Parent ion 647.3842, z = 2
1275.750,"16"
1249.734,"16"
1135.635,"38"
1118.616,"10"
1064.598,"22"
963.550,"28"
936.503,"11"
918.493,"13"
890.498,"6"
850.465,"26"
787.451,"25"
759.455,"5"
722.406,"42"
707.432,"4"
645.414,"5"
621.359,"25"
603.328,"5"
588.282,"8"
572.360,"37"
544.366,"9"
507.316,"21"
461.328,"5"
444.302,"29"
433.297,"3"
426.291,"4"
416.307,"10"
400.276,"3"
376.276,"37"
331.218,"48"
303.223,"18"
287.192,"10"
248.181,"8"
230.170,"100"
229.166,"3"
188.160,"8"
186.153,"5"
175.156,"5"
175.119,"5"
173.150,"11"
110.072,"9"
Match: [TMT6plex]-TLQTNMK[TMT6plex]
Estimated confidence: high
Competing matches: n/a
PTMs: a TMT 6/10/11-plex tag on the N-terminus and a TMT 6/10/11-plex tag on K7
Formula: C50[13C]8H102N12[15N]2O16S
Calculated monoisotopic mass: 1292.7528 Da
Cleavages seen: 6 of 6
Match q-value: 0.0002
From protein: GTP cyclohydrolase FolE2 (folE2, Q99W43)
Matched peaks:
- whole tag, 230.170
- a1, 303.223
- b1, 331.218
- y1, 376.276
- a2, 416.307
- b2-H2O, 426.291
- b2, 444.302
- y2, 507.316
- a3, 544.366
- b3, 572.360
- y3, 621.359
- y4, 722.406
- a5, 759.455
- b5, 787.451
- y5, 850.465
- a6, 890.498
- b6, 918.493
- y6, 963.550

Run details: Species sampled: Staphylococcus aureus. Sample details: tmt mix: ticagrelor doses and temperatures (2D thermal proteome profiling). For digestion, trypsin was used. The spectra were recorded on Q Exactive.